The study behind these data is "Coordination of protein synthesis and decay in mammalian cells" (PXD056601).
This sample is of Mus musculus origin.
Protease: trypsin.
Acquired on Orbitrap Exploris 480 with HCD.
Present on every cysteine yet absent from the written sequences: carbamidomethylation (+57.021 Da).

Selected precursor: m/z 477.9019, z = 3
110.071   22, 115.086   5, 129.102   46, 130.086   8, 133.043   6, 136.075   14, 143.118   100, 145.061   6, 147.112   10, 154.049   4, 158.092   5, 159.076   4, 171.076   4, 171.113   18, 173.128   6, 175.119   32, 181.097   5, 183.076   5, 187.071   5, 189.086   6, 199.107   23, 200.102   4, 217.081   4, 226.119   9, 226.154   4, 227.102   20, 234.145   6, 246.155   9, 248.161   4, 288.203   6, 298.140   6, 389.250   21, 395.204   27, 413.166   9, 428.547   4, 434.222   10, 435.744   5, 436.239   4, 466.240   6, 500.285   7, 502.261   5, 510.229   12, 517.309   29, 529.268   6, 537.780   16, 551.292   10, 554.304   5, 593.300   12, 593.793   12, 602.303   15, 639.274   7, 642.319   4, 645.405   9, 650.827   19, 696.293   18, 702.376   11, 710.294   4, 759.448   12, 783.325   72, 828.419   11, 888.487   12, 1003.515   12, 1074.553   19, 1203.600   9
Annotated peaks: y1+ +R = 175.12 | y2+ +I = 288.20 | y3+ +T = 389.25 | y4+ +Q = 517.31 | y5+ +K = 645.41 | y6+ +N = 759.45 | y7+ +E = 888.49 | y8+ +D = 1003.52 | y8++ = 502.26 | y9+ +A = 1074.55 | y9++ = 537.78 | y10+ +E = 1203.60 | y10++ = 602.30 | y11++ +P = 650.83 | y11+++ = 434.22 | y1-NH3+ = 158.09 | y4-NH3+ = 500.29 | y7-H2O++ = 435.74 | y7-NH3++ = 436.24 | y9-NH3++ = 529.27 | y10-H2O++ = 593.30 | y10-NH3++ = 593.79 | y11-NH3++ = 642.32 | internal PEA = 298.14 | internal PEAD = 413.17
Putative IDs:
1. MPEADENKQTIR | near certain, 99%
Mods: none
Formula: C58H98N18O22S
Mass error: +1.0 ppm
Explained intensity: 35%
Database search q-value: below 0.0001
Measured neutral mass: 1430.684 Da
Order not fixed by the main ion series: none
Looks chimeric with: GISGEDGYR, charge 2, m/z 477.22; its peaks: b2+ = 171.11 | y3+ = 395.20 | y4+ = 510.23 | y5+ = 639.27 | y6+ = 696.29 | y7+ = 783.33